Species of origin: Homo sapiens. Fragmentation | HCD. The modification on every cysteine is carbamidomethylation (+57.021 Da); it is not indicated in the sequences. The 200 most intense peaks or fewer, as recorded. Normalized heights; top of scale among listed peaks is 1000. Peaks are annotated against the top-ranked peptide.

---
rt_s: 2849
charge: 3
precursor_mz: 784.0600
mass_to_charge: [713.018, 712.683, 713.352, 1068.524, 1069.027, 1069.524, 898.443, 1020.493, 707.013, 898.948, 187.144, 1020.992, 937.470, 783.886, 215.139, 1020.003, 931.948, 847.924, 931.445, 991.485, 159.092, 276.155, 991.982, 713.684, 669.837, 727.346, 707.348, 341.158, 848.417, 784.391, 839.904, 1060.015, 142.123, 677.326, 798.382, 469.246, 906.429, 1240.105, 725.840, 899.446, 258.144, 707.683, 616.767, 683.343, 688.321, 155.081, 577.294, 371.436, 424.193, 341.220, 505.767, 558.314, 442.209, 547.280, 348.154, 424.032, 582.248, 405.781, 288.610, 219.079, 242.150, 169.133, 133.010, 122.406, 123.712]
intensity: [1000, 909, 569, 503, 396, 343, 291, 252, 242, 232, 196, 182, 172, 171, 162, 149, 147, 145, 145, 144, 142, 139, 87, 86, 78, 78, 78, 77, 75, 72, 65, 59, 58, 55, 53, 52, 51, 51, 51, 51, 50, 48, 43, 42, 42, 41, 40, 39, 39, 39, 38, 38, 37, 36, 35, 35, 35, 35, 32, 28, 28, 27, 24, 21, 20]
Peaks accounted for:
ion	m/z
y18+++ M+1	713.018
y18+++	712.683
y18+++ M+2	713.352
y18++	1068.524
y18++ M+1	1069.027
y18++ M+2	1069.524
y15++	898.443
y15++ M+1	898.948
a2	187.144
y7	937.470
b2	215.139
y17++	1020.003
y14++	847.924
y16++	991.485
immonium W	159.092
y2	276.155
y16++ M+1	991.982
y18+++ M+3	713.684
y11++	669.837
y12++	727.346
y18-NH3++	1060.015
y7++	469.246
y15++ M+2	899.446
y2-H2O	258.144
PG internal	155.081
TPGW internal	442.209
y4	547.280
QL internal	242.150
Rank 1: LTPGWTQLDSSQVNLYRDEK (almost certain)
Mods: none; Molecular formula: C103H160N28O35; Theoretical neutral mass: 2349.1601 Da; Error: -0.8 ppm; Intensity explained: 71%; Bond coverage: 10 of 19; Protein: Zinc finger protein with KRAB and SCAN domains 4 (ZKSCAN4, Q969J2); Position in protein: 230-249; Neutral mass: 2349.158 Da; Order not fixed by the main ion series: L1-T2, Q7-L8, S10-V13, N14-Y16, R17-D18, E19-K20